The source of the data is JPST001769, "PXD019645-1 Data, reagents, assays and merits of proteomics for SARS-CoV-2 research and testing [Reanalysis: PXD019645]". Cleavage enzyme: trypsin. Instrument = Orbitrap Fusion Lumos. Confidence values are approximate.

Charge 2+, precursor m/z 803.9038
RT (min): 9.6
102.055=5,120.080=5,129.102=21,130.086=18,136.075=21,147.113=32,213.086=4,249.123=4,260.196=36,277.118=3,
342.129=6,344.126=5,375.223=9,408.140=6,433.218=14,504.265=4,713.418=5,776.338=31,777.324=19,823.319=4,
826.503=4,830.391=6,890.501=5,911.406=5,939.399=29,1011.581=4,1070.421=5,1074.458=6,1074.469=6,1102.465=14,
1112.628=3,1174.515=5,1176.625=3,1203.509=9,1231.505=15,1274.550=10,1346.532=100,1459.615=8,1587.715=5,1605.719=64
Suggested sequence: ETEATNAILM[Oxidation]EQIK
Probability correct: 90%
Modified residues: oxidation on M10
Chemical formula: C67H115N17O26S
Matched intensity: 27%
Residues whose order the peaks leave open: E1-A4, T5-A7, L9-Q12
Annotation: y1 +K (147.113), y2 +I (260.196), y7 (890.501), y10 +TNA (1176.625), b8 (830.391), y1-H2O (129.102), y1-NH3 (130.086), y6-CH4SO (713.418), y7-CH4SO (826.503), y9-CH4SO (1011.581), y10-CH4SO (1112.628), b2-H2O (213.086), b3-H2O (342.129), a1 (102.055)